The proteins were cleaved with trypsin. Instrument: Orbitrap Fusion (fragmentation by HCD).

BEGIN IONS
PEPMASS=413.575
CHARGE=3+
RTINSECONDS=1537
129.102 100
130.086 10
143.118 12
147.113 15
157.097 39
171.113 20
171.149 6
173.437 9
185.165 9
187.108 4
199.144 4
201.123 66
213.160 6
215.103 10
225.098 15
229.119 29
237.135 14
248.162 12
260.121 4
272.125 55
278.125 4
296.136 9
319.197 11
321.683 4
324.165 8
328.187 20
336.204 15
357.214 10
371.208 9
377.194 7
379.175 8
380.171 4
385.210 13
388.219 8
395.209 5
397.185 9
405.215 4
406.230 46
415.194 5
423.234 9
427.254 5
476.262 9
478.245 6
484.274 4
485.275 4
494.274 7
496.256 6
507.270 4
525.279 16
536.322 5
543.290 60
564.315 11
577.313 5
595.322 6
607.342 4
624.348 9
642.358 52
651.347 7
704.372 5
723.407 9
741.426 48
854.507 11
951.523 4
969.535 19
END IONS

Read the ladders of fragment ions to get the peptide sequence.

Neutral precursor mass: 1237.703 Da, from m/z 413.575 at charge 3+.

The y-ion series, read from the C-terminus, with a start of 19.018 (water plus a proton):
y1 147.113: +128.095 = K
y2 248.162: +101.049 = T
y3 319.197: +71.035 = A
y4 406.230: +87.033 = S
y5 543.290: +137.060 = H
y6 642.358: +99.068 = V
y7 741.426: +99.068 = V
y8 854.507: +113.081 = L/I
y9 969.535: +115.028 = D
From the last y ion to the intact peptide (MH+): 269.18 = a gap that fits L/I + R (order open)

We read the b series from the N-terminus, starting from a proton (1.007):
b2 171.113: +170.106 = a gap that fits A + V, or G + L/I (order open)
b4 385.210: +214.097 = a gap that fits D + V (order open)

Joining the ladders at b 171.113 and y 969.535: 99.07 = V

Putting the steps together: [gap 170.106]VDLVVHSATK. This is not a full sequence. I and L are not distinguished.

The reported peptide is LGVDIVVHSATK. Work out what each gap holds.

- LG: calculated 170.106, observed 170.106
The peptide's calculated mass is 1237.703 Da.

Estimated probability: 99%
Matched peaks:
129.102 → y1-H2O
201.123 → internal DI-CO
543.290 → y5
272.125 → internal GVD
642.358 → y6
741.426 → y7
406.230 → y4
157.097 → internal GV
229.119 → internal DI
328.187 → internal VDI
171.113 → b2
969.535 → y9
525.279 → y5-H2O
225.098 → internal HS
147.113 → y1
336.204 → internal VVH
237.135 → internal VH
385.210 → b4
143.118 → a2
248.162 → y2
854.507 → y8
319.197 → y3
357.214 → a4
130.086 → y1-NH3
215.103 → internal VD
723.407 → y7-H2O
397.185 → internal HSAT
185.165 → internal IV-CO
624.348 → y6-H2O
476.262 → y9-H2O 2+
296.136 → internal HSA
423.234 → internal VVHS
324.165 → internal VHS
388.219 → y4-H2O
171.149 → internal VV-CO
213.160 → internal IV
427.254 → internal VDIV
951.523 → y9-H2O
278.125 → internal HSA-H2O
187.108 → internal VD-CO
321.683 → y6 2+
485.275 → y9 2+
199.144 → internal VV